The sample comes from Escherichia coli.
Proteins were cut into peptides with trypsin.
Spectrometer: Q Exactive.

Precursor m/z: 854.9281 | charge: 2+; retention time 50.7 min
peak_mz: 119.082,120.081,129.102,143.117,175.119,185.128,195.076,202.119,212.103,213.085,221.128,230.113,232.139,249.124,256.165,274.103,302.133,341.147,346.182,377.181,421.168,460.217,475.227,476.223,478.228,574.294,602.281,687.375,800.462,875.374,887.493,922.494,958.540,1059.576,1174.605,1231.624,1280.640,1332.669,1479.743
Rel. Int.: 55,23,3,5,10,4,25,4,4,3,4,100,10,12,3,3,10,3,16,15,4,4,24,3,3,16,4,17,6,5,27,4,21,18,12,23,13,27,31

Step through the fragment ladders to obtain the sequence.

The neutral mass is 1707.842 Da for the 2+ precursor at m/z 854.9281.

The y series is read from the C-terminus and starts from water plus a proton (19.018):
y1 175.119: +156.101 = R
y2 232.139: +57.020 = G
y3 346.182: +114.043 = N
y4 475.227: +129.045 = E
y5 574.294: +99.067 = V
y6 687.375: +113.081 = L/I
y7 800.462: +113.087 = L/I
y8 887.493: +87.031 = S
y10 1059.576: +172.083 = tentatively A + T, order unknown
y11 1174.605: +115.029 = D
y12 1231.624: +57.019 = G
y13 1332.669: +101.045 = T
y14 1479.743: +147.074 = F
Remainder from the last y ion to MH+: 229.11 = tentatively Q + T, order unknown

b ladder from the N-terminus, baseline proton = 1.007:
b2 230.113: +229.106 = tentatively Q + T, order unknown
b3 377.181: +147.068 = F
b4 478.228: +101.047 = T

Putting the steps together: [229.106 Da]FTGD[172.083 Da]SLLVENGR. This is not a full sequence. Mass does not tell L from I, so L stands for either.

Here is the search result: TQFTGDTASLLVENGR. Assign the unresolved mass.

TQ weighs 229.106, for the gap of 229.106.
TA weighs 172.085, for the gap of 172.083.
Total: 1707.843 Da calculated, 1707.842 Da from the precursor.

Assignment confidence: high
Peak labels:
| m/z | ion |
|---|---|
| 120.081 | imm(F) |
| 175.119 | y1 |
| 202.119 | a2 |
| 212.103 | b2-H2O |
| 213.085 | b2-NH3 |
| 221.128 | int FT-CO |
| 230.113 | b2 |
| 232.139 | y2 |
| 249.124 | int FT |
| 274.103 | int TGD |
| 346.182 | y3 |
| 377.181 | b3 |
| 421.168 | int FTGD |
| 460.217 | b4-H2O |
| 475.227 | y4 |
| 478.228 | b4 |
| 574.294 | y5 |
| 687.375 | y6 |
| 800.462 | y7 |
| 887.493 | y8 |
| 1059.576 | y10 |
| 1174.605 | y11 |
| 1231.624 | y12 |
| 1332.669 | y13 |
| 1479.743 | y14 |